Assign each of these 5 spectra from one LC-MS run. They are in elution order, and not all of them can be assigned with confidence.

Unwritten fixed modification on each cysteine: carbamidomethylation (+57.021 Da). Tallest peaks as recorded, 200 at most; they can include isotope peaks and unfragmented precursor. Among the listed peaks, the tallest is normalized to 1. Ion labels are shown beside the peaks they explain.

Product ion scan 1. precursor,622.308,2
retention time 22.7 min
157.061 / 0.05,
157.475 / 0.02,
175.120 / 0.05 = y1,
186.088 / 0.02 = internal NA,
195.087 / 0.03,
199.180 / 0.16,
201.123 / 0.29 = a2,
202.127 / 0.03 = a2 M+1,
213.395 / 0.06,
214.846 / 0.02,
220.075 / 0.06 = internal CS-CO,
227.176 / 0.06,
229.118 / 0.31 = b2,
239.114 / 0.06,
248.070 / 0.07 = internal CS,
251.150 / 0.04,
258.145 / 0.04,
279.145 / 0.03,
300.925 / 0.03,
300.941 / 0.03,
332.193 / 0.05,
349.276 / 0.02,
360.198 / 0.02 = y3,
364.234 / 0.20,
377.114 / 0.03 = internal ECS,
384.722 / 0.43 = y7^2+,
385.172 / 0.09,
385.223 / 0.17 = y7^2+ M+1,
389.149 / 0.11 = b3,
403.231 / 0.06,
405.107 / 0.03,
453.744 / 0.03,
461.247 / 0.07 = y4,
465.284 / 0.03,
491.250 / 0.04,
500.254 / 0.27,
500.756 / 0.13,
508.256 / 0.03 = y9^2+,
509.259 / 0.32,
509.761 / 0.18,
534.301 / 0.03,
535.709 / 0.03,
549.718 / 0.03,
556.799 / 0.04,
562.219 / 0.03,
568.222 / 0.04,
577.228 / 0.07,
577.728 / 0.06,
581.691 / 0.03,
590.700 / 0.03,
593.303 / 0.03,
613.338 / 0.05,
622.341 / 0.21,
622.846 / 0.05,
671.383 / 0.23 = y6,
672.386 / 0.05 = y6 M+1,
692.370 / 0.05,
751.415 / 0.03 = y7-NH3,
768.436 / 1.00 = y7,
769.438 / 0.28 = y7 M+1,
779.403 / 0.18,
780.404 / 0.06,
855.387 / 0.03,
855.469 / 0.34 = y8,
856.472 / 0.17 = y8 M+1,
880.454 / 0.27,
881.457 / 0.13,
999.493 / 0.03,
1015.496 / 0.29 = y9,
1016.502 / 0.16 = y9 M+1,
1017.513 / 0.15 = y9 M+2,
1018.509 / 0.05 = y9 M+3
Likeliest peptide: VECSPPLTNAR
How sure: very likely, 95%
Close rivals: none
Neutral mass: 1242.601 Da

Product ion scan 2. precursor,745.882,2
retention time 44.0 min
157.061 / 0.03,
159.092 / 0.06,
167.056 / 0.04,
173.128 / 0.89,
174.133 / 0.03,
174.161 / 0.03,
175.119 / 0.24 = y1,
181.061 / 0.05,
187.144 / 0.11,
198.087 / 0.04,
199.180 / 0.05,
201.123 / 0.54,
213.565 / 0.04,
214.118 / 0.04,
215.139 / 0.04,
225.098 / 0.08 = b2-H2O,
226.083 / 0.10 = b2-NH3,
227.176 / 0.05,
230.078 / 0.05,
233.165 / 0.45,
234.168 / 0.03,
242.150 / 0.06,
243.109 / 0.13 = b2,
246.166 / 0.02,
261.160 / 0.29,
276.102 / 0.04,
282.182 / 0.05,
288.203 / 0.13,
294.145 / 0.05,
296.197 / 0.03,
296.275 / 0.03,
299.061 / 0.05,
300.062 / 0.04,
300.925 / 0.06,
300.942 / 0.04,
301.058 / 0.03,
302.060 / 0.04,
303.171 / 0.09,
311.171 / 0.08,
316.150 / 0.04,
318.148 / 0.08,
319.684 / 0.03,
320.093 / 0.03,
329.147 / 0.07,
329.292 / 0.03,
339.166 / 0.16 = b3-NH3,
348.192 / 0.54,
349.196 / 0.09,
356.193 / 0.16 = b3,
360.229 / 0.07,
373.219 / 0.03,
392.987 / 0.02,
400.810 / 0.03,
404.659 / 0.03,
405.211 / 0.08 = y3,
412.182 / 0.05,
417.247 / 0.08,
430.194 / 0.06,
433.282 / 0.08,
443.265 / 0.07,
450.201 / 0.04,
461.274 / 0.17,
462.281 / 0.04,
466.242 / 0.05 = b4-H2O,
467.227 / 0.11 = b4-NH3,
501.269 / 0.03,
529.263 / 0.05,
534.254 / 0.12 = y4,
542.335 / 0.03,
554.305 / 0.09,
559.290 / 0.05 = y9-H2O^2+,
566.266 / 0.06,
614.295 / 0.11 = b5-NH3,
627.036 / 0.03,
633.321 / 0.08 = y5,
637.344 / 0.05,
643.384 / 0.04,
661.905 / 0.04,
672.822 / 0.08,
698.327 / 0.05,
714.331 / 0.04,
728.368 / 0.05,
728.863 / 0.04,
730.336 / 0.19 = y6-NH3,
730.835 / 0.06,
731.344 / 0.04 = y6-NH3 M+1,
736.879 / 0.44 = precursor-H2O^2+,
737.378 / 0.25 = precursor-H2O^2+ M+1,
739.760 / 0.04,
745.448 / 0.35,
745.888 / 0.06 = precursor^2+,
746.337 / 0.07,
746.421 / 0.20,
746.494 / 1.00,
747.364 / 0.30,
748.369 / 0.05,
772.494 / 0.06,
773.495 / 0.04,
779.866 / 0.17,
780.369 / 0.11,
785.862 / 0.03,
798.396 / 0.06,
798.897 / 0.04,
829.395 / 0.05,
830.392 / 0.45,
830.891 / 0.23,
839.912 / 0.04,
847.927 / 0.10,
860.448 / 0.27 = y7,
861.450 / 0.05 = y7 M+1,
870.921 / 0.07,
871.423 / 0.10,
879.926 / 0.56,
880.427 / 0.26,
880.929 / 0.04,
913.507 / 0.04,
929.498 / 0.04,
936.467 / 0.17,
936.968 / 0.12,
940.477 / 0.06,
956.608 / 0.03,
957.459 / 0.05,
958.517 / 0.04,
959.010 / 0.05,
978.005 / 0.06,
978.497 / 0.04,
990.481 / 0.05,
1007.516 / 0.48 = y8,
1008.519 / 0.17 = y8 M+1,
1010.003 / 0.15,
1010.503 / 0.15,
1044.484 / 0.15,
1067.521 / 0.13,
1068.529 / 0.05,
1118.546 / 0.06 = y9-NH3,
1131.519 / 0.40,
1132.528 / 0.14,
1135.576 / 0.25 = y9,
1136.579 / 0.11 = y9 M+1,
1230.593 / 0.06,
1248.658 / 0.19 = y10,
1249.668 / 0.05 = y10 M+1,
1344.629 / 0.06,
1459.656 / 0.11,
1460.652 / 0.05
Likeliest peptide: QNLQFLNVETER
How sure: near certain, 98%
Close rivals: none
Neutral mass: 1489.749 Da

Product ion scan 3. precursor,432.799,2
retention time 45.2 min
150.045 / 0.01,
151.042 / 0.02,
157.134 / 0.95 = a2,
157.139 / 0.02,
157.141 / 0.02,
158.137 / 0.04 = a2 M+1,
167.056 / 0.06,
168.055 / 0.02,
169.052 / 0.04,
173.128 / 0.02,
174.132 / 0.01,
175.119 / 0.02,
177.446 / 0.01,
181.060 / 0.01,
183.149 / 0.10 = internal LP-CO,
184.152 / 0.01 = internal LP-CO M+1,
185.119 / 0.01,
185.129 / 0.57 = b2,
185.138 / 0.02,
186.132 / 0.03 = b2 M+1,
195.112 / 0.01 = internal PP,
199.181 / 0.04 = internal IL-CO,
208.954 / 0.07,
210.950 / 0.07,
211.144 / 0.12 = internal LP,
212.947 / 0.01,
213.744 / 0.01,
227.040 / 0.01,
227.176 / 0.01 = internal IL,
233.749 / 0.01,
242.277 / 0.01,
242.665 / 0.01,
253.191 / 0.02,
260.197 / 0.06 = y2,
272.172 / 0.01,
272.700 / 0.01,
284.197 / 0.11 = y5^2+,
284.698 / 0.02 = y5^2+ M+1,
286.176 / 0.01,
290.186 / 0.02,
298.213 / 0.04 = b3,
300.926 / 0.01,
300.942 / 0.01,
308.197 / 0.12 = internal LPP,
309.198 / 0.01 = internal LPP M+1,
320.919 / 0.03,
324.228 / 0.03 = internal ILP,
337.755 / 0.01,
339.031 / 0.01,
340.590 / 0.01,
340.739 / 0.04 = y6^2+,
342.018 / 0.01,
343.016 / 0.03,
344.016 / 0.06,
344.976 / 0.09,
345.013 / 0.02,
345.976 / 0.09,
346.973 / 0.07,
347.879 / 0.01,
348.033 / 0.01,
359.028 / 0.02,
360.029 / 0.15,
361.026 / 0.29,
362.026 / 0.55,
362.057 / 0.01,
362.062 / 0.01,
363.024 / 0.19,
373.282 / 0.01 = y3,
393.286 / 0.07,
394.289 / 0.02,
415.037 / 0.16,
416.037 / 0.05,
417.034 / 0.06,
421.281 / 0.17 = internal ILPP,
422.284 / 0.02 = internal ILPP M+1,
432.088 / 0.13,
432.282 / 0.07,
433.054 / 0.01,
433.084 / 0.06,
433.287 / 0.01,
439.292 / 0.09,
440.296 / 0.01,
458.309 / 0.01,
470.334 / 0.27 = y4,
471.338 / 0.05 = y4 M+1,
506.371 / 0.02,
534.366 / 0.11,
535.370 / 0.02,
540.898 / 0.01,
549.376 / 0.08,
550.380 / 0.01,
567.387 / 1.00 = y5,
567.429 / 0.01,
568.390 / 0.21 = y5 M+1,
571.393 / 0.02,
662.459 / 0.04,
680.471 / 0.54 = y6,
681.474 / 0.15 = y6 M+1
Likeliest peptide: AILPPIIK
How sure: likely, 80%
Close rivals: another sequence or form (long shot, 20%)
Neutral mass: 863.583 Da

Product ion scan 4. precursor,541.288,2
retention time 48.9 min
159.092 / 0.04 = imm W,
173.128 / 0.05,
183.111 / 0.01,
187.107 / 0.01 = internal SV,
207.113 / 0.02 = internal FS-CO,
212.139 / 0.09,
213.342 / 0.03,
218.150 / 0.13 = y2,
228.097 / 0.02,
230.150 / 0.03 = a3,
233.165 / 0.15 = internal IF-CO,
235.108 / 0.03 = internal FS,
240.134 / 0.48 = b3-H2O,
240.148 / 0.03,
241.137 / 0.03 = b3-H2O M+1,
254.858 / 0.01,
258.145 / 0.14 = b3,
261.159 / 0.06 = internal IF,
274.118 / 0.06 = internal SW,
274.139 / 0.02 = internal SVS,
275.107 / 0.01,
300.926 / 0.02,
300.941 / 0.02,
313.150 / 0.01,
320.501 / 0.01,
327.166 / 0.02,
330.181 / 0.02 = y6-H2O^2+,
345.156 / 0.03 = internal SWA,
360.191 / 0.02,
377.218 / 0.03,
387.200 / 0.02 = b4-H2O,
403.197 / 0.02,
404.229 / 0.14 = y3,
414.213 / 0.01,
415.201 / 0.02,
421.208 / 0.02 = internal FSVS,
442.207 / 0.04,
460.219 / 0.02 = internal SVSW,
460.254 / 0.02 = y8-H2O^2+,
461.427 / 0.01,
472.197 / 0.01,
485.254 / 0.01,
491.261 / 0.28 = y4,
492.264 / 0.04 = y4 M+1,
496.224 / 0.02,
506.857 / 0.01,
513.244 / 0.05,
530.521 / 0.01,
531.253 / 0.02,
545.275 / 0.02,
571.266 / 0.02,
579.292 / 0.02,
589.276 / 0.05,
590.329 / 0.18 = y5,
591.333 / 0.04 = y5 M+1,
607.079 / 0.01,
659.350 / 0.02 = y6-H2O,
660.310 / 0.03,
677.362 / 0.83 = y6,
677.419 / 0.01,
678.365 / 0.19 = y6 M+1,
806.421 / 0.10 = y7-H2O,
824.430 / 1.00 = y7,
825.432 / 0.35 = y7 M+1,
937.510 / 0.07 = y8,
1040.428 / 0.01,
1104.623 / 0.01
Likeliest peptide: GSIFSVSWAK
How sure: near certain, 99%
Close rivals: none
Neutral mass: 1080.561 Da

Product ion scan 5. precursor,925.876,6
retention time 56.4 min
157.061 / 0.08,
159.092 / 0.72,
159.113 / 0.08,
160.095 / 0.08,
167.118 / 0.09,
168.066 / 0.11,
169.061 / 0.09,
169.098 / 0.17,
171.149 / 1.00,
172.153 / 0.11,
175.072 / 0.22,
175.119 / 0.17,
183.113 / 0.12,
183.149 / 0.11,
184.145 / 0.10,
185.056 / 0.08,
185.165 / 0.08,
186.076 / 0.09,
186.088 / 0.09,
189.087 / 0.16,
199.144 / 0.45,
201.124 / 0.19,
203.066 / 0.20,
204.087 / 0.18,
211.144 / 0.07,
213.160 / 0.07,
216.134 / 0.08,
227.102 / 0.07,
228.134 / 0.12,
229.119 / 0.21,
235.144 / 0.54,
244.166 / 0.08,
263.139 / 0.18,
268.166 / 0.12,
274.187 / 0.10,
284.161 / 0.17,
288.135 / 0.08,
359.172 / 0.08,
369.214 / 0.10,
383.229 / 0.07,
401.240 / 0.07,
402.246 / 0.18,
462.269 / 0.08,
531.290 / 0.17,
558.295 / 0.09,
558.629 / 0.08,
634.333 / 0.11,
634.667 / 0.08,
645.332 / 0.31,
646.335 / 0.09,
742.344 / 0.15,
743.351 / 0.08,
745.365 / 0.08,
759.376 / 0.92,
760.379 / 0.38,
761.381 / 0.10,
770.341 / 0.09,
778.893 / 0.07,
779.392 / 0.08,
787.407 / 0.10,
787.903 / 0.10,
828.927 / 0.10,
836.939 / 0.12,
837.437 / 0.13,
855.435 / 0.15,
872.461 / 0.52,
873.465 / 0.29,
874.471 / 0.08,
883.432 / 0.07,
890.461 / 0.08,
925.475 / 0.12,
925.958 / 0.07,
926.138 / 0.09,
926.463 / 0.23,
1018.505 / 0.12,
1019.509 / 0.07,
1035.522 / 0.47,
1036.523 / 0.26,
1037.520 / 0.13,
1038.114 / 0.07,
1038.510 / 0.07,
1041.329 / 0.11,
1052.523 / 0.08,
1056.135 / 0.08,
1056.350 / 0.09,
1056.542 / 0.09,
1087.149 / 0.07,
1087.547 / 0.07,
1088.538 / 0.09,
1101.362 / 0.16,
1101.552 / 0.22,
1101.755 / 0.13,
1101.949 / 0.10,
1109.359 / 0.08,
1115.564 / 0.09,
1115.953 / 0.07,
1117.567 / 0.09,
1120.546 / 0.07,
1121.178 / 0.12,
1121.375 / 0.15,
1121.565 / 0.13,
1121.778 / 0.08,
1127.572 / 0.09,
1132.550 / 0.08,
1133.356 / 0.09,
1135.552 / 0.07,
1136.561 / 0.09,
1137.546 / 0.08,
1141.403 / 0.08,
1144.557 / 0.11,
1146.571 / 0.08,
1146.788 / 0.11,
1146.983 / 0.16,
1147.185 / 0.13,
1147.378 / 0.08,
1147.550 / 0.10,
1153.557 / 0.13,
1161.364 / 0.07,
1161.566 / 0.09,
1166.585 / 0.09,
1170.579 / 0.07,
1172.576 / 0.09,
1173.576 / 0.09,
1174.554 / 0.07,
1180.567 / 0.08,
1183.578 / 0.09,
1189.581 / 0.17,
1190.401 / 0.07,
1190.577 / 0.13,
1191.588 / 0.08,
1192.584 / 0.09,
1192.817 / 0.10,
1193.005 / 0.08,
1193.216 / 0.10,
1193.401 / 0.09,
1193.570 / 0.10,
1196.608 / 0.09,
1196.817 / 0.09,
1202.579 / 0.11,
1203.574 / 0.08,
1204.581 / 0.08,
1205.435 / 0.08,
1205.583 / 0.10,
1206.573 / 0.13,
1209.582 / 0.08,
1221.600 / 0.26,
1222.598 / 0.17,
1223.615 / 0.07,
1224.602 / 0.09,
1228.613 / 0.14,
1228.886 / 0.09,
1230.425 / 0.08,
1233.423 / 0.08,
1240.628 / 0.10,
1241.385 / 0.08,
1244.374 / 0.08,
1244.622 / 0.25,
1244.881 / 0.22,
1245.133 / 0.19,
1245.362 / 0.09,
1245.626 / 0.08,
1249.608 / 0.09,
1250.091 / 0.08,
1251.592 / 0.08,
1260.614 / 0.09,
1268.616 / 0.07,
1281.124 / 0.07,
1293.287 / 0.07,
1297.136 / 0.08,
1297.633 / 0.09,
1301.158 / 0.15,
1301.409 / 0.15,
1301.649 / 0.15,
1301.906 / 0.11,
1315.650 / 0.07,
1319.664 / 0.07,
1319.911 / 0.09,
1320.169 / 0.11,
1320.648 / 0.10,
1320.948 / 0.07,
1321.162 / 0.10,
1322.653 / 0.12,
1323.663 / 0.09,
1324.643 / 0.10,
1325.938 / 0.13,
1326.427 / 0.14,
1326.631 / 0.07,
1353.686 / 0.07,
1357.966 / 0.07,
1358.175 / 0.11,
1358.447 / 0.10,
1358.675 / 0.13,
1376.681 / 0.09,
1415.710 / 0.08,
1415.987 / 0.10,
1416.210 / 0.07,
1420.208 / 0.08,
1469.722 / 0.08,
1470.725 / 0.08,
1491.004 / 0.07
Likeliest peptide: no peptide assigned
Neutral mass: 5549.212 Da

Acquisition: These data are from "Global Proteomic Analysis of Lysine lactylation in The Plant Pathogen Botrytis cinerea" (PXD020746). Experimental condition: organism: Botrytis cinerea; strain: B05.10; material: mycelium; genotype: wild type; medium: YEPD; extract: anti-lactyllysine enriched tryptic peptides. Digestion protease: trypsin. These are HCD spectra acquired on Q Exactive HF.